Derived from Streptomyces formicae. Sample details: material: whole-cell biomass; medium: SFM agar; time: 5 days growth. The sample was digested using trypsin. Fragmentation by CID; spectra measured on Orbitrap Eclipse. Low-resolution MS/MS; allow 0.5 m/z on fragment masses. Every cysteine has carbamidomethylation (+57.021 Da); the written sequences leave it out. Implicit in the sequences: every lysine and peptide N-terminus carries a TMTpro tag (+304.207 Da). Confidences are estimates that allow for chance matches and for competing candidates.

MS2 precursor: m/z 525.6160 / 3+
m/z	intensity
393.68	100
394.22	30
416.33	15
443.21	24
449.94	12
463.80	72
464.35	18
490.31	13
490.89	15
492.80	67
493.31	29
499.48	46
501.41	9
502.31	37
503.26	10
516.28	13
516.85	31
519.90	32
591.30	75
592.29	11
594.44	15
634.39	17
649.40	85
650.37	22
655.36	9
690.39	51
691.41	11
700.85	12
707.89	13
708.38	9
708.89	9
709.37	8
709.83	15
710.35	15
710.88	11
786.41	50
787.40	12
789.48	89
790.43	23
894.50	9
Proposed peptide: NGDVVHFNVNR - 99%
Modified residues: only the fixed ones
Formula: C62[13C]7H108N20[15N]2O20
Calculated mass: 1573.8286 Da
Error: -1.5 ppm
Cleavages seen: 7 of 10
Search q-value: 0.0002
What each peak is: 502.31 y4 | 649.40 y5 | 786.41 y6 | 393.68 y6++ | 443.21 y7++ | 492.80 y8++ | 591.30 b3 | 690.39 b4 | 789.48 b5 | 463.80 b6++ | 594.44 b8++ | 700.85 b10++ | 519.90 precursor-H2O+++ | 503.26 y4 isotope | 592.29 b3 isotope | 650.37 y5 isotope | 691.41 b4 isotope | 787.40 y6 isotope | 790.43 b5 isotope